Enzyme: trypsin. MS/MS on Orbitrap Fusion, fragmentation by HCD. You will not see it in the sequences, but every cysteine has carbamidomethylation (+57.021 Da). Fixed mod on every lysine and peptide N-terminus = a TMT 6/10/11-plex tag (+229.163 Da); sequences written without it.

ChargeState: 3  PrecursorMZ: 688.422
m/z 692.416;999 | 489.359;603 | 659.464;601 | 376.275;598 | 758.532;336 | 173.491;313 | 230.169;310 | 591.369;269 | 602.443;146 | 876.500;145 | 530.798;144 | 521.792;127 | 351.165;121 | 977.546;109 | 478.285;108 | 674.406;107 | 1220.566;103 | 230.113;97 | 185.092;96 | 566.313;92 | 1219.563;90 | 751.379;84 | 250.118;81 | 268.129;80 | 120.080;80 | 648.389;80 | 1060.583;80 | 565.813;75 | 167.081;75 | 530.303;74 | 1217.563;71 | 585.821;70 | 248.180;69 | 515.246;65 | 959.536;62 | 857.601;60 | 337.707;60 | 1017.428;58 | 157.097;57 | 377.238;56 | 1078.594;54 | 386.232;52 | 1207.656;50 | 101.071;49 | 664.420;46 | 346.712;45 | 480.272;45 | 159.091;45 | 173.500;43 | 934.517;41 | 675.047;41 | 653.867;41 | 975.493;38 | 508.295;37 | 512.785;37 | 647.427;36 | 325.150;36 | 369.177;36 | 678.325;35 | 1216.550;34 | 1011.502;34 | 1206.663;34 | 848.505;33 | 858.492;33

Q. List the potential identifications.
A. FTITPSTTQVVGILK [99%]

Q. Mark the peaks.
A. 692.416 -> b4, 489.359 -> y2, 659.464 -> y4, 376.275 -> y1, 758.532 -> y5, 230.169 -> cleaved tag, 591.369 -> b3, 602.443 -> y3, 876.500 -> b6, 977.546 -> b7, 478.285 -> b2, 674.406 -> b4-H2O, 230.113 -> internal TQ, 185.092 -> internal PS, 120.080 -> imm. F, 1060.583 -> b8-H2O, 167.081 -> internal PS-H2O, 515.246 -> internal PSTTQ, 959.536 -> b7-H2O, 857.601 -> y6, 157.097 -> internal VG, 377.238 -> b1, 1078.594 -> b8, 1207.656 -> b9 iso1, 101.071 -> imm. Q, 664.420 -> a4, 1206.663 -> b9, 848.505 -> a6, 858.492 -> b6-H2O

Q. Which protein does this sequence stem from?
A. F-actin-capping protein subunit alpha-2 (CAPZA2, Q29221), residues 179 to 193; it is shared, with other genes numbering 6.

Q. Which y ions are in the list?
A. y1, y2, y3, y4, y5 and y6.